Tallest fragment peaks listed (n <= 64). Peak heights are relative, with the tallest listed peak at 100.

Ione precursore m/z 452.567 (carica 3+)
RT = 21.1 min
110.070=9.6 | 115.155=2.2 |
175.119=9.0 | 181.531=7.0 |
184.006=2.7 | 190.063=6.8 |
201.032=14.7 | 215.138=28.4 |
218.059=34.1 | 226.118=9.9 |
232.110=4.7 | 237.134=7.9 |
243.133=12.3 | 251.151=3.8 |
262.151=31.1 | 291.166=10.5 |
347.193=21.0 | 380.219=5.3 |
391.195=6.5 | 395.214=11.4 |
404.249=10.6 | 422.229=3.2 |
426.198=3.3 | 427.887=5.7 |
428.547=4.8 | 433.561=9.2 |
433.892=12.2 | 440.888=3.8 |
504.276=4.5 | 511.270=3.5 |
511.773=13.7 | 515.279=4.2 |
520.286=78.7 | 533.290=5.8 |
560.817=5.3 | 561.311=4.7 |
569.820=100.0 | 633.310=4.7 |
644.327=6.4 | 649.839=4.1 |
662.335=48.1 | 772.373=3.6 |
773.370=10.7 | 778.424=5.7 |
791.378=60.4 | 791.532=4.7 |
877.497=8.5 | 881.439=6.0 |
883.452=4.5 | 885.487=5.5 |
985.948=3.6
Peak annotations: {"110.070": "imm. H", "175.119": "y1", "190.063": "a2", "215.138": "EI-CO internal", "218.059": "b2", "237.134": "VH internal", "243.133": "EI internal", "251.151": "HL internal", "262.151": "y2", "347.193": "y8+++", "391.195": "y3", "395.214": "y6++", "433.561": "y10+++", "433.892": "y10+++ isotope", "504.276": "y4", "511.773": "y8-NH3++", "520.286": "y8++", "560.817": "y9-H2O++", "561.311": "y9-NH3++", "569.820": "y9++", "649.839": "y10++"}
First choice: GC[Carbamidomethyl]VHLREIESR [confident]
Modifications: carbamidomethylation on C2; Elemental formula: C55H94N20O18S; Calculated monoisotopic mass: 1354.6776 Da; Bond coverage: 8 of 10; Species: Homo sapiens; Observed mass: 1354.679 Da; Order taken from the database: H4-L5, R6-E7

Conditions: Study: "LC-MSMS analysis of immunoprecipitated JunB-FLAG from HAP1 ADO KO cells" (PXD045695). The origin of the sample is Homo sapiens. Digest: trypsin. Instrument: Orbitrap Eclipse (fragmentation by HCD).